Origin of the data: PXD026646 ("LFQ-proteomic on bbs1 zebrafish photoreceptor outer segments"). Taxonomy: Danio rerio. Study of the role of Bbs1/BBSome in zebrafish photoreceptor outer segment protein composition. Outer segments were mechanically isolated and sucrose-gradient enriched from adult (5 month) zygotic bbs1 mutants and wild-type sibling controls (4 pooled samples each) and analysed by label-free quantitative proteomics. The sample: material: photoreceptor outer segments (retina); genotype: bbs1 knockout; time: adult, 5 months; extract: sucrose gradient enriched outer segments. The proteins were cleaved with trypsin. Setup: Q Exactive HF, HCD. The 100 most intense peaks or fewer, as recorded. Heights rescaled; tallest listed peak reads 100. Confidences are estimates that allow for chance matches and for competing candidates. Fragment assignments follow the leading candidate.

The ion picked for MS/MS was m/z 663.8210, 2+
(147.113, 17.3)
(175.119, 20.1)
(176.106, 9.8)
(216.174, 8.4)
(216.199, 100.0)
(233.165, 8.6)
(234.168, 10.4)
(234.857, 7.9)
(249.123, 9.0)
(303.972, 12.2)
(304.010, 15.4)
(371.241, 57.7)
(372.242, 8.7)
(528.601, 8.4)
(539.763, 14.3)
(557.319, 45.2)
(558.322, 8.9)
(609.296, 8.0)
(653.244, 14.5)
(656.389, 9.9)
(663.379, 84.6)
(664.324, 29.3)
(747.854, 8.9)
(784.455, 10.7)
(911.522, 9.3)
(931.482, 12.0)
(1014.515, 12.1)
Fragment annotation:
- y1 +R, 175.119
- y3 +PV, 371.241
- y4 +W, 557.319
- y5 +V, 656.389
- y7 +M(ox)Q, 931.482
- y8^2 +M(ox), 539.763
- b2 +FT, 249.123
- y8-CH4SO, 1014.515
- b5-H2O, 653.244
- y3 iso1, 372.242
- y4 iso1, 558.322
Match: FTM(ox)M(ox)QVWPVR 99%
Chemical formula: C60H91N15O15S2
Error: +1.1 ppm
Intensity explained: 38%
Neutral mass: 1325.627 Da
Order taken from the database: F1-T2, M4-Q5, P8-V9